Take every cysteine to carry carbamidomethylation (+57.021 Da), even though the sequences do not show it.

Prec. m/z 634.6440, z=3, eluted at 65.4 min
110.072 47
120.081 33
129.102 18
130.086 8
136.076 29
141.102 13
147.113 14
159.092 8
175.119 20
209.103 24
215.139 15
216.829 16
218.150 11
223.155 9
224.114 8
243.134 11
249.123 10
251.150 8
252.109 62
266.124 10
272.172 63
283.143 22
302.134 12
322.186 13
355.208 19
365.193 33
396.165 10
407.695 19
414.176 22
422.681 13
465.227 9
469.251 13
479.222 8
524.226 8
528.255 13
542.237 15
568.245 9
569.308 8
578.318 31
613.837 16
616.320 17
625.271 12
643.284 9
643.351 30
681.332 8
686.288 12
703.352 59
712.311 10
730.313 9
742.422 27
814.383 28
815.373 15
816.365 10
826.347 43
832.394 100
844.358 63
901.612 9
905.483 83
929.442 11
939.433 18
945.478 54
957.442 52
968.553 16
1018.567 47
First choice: EFHQTSNILESFNHAK, probability 0.99
Modified residues: none
Formula: C84H124N24O27
Error: +1.8 ppm
Cleavages seen: 13 of 15
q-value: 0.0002
From protein: 2,3-bisphosphoglycerate-independent phosphoglycerate mutase (A0A0F7SGI1)
Position in protein: 94-109
Organism: Phaffia rhodozyma
Measured neutral mass: 1900.910 Da
Residues the ladder does not order: E1-H3
Assignments: 110.07 H immonium; 120.08 F immonium; 129.10 y1-H2O; 130.09 y1-NH3; 147.11 y1; 209.10 internal HA; 215.14 internal LE-CO; 218.15 y2; 224.11 internal NH-CO; 243.13 internal LE; 249.12 a2; 252.11 internal NH; 266.12 internal HQ; 355.21 y3; 396.17 b3-H2O; 407.70 y7-H2O^2; 414.18 b3; 422.68 b7^2; 469.25 y4; 479.22 b8^2; 524.23 b4-H2O; 542.24 b4; 616.32 y5; 625.27 b5-H2O; 643.28 b5; 703.35 y6; 712.31 b6-H2O; 730.31 b6; 814.38 y7-H2O; 815.37 y7-NH3; 816.37 a7; 826.35 b7-H2O; 832.39 y7; 844.36 b7; 929.44 a8; 939.43 b8-H2O; 945.48 y8; 957.44 b8

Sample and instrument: The sample material stems from Phaffia rhodozyma. Conditions of this sample: strain: CBS 6938; material: cells; time: 12 h culture; extract: K-ε-GG ubiquitin remnant peptide enrichment. Proteins were subjected to digestion with trypsin. The peptide ions were fragmented by HCD; the mass spectrometer was Q Exactive HF-X.